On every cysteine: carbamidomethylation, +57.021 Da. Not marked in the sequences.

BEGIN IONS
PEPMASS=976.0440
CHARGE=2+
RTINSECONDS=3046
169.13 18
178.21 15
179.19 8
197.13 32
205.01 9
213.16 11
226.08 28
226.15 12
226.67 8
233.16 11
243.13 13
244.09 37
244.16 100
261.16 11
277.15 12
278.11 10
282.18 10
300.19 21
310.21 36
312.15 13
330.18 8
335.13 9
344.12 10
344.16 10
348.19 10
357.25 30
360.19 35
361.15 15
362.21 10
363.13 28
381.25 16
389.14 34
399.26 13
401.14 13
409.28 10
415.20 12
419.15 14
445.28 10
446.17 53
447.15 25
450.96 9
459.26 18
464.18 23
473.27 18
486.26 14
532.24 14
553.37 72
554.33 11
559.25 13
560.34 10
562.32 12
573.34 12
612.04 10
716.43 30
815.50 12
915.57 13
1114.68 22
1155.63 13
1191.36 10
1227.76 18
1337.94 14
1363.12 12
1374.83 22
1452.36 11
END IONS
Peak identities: 244.16 (y2 +PK), 357.25 (y3 +I), 553.37 (y5 +PV), 716.43 (y6 +Y), 815.50 (y7 +V), 1114.68 (y10 +SIV), 1227.76 (y11 +L), 1374.83 (y12 +F), 244.09 (b2 +EN), 464.18 (b4 +YG), 226.15 (y2-18), 226.08 (b2-18), 389.14 (b3-18), 446.17 (b4-18), 447.15 (b4-17), 559.25 (b5-18), 169.13 (internal PV-28), 197.13 (internal PV), 213.16 (internal IV), 233.16 (internal IF-28), 261.16 (internal IF), 278.11 (internal NY), 282.18 (internal SIV-18), 300.19 (internal SIV), 310.21 (internal PVI), 335.13 (internal NYG), 348.19 (internal FLS), 360.19 (internal VYP), 362.21 (internal VVY), 399.26 (internal SIVV), 459.26 (internal VVYP), 473.27 (internal YPVI)
Candidate sequences:
- ENYGIFLSIVVYPVIPK	secure, 99%
Elemental formula: C96H147N19O24
Precursor error: -6.8 ppm
Matched intensity: 67%
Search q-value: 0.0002

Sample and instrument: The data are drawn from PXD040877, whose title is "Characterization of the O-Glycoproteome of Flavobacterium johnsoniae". Taxonomy: Flavobacterium johnsoniae UW101. Sample conditions: strain: UW101; material: soluble fraction; extract: SDS-PAGE gel bands, trypsin digest. The peptides result from digestion with trypsin. The experiment used Orbitrap Fusion Lumos as its mass spectrometer.